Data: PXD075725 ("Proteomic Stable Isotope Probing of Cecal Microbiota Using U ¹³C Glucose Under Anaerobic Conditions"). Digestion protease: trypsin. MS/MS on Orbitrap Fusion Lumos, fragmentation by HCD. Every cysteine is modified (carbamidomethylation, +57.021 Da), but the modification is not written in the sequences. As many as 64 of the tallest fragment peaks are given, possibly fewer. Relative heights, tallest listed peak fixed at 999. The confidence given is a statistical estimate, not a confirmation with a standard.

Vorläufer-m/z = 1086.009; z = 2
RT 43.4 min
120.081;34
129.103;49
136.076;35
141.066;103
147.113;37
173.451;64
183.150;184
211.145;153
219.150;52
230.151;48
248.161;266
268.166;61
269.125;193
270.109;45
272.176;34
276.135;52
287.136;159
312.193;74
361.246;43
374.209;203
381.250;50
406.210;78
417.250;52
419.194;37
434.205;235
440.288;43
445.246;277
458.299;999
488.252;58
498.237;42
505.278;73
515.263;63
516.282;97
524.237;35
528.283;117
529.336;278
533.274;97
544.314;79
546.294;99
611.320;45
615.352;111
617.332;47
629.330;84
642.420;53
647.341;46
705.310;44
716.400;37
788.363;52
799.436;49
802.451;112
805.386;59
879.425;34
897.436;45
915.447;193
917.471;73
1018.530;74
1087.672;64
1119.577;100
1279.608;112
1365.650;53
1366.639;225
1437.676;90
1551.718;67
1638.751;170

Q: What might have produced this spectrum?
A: GTQFVSNASCTTN(deam)CLAPITK [confident]

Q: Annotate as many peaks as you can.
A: 147.113 = y1; 248.161 = y2; 361.246 = y3; 458.299 = y4; 529.336 = y5; 642.420 = y6; 802.451 = y7; 917.471 = y8; 1018.530 = y9; 1119.577 = y10; 1279.608 = y11; 1366.639 = y12; 1437.676 = y13; 1551.718 = y14; 1638.751 = y15; 287.136 = b3; 434.205 = b4; 533.274 = b5; 805.386 = b8; 129.103 = y1-H2O; 230.151 = y2-H2O; 440.288 = y4-H2O; 141.066 = b2-H2O; 269.125 = b3-H2O; 270.109 = b3-NH3; 515.263 = b5-H2O; 788.363 = b8-NH3; 406.210 = a4; 505.278 = a5; 183.150 = internal PI-CO; 211.145 = internal PI; 276.135 = internal QF; 312.193 = internal PIT; 120.081 = imm. F

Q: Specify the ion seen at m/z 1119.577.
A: The peak at m/z 1119.577 belongs to y10, i.e. the last 10 residues (TTNCLAPITK), charge 1+.

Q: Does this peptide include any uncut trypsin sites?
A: Zero.

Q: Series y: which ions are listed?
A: y1, y2, y3, y4, y5, y6, y7, y8, y9, y10, y11, y12, y13, y14 and y15.